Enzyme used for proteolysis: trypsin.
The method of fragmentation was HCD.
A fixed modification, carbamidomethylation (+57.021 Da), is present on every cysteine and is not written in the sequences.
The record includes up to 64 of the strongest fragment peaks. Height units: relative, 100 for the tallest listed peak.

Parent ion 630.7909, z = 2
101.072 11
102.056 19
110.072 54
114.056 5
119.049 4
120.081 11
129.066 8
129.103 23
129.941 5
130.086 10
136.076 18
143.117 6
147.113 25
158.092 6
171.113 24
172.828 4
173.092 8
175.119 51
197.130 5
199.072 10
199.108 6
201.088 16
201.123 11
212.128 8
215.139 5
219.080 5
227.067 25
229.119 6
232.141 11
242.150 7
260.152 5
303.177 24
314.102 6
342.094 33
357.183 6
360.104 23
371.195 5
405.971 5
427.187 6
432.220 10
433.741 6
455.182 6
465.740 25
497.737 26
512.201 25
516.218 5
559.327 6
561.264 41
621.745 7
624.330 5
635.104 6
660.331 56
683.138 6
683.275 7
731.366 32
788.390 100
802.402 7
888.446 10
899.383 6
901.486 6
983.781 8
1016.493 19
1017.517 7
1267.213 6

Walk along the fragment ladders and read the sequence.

With a charge of 2+, the precursor at m/z 630.7909 amounts to 1259.567 Da as a neutral molecule.

y series, reading in from the C-terminus, initial value water plus a proton (19.018):
y1 175.119: +156.101 = R
y2 303.177: +128.058 = Q
y3 432.220: +129.043 = E
y4 561.264: +129.044 = E
y5 660.331: +99.067 = V
y6 731.366: +71.035 = A
y7 788.390: +57.024 = G
y9 1016.493: +228.103 = a gap, perhaps D + L/I, or E + V, or M + P, or N + N
Gap from the last y ion to MH+: 244.08 = a gap, perhaps D + E, or M(+15.99) + P

Sequence with mass gaps: [gap 244.08][gap 228.103]GAVEEQR.

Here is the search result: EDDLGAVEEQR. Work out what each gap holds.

- ED: calculated 244.070, observed 244.08
- DL: calculated 228.111, observed 228.103
Whole peptide: calculated 1259.563 Da, measured 1259.567.

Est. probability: 0.99
Assignments:
175.119: y1 +R
303.177: y2 +Q
432.220: y3 +E
561.264: y4 +E
660.331: y5 +V
731.366: y6 +A
788.390: y7 +G
1016.493: y9 +DL
360.104: b3 +EDD
158.092: y1-NH3
357.183: y6-H2O(2+)
227.067: b2-H2O
342.094: b3-H2O
455.182: b4-H2O
512.201: b5-H2O
102.056: a1
129.066: internal-GA
143.117: internal-LG-CO
171.113: internal-LG
201.123: internal-DL-CO
229.119: internal-DL
242.150: internal-LGA
101.072: imm Q